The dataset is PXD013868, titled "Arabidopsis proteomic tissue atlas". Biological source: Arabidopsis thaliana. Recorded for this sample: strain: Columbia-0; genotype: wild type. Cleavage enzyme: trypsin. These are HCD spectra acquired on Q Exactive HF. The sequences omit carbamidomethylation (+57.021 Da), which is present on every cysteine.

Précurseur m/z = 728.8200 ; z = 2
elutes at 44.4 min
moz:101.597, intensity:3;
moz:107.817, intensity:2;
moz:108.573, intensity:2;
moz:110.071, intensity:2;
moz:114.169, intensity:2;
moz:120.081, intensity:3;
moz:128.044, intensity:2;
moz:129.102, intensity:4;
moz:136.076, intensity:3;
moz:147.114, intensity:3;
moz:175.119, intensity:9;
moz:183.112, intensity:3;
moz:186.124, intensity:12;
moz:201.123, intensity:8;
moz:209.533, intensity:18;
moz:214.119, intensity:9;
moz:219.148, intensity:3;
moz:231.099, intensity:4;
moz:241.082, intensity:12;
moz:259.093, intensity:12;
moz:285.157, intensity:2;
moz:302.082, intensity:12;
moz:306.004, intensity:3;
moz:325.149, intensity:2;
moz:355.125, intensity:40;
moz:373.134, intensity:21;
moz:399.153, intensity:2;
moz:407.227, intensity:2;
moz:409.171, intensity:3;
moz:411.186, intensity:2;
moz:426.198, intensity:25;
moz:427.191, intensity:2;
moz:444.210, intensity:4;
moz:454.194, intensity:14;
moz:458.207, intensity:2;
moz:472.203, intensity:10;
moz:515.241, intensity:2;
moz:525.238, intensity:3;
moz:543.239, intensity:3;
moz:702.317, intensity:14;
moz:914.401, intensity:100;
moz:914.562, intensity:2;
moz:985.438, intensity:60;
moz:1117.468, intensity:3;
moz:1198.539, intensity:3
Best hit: EENVAPDNYSYR
Confidence: 0.99
Mods: none
Formula: C62H89N17O24
Calculated mass: 1455.6266 Da
Error: -0.8 ppm
Share of listed intensity explained: 74%
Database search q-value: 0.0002
Annotation: 914.401 [y7], 985.438 [y8], 355.125 [b3-H2O], 373.134 [b3], 702.317 [y5], 454.194 [b4-H2O], 186.124 [NV-CO internal], 259.093 [b2], 241.082 [b2-H2O], 472.203 [b4], 214.119 [NV internal], 175.119 [y1], 444.210 [a4], 231.099 [a2], 543.239 [b5], 136.076 [immonium Y], 525.238 [b5-H2O], 1198.539 [y10], 409.171 [y6^2], 285.157 [NVA internal]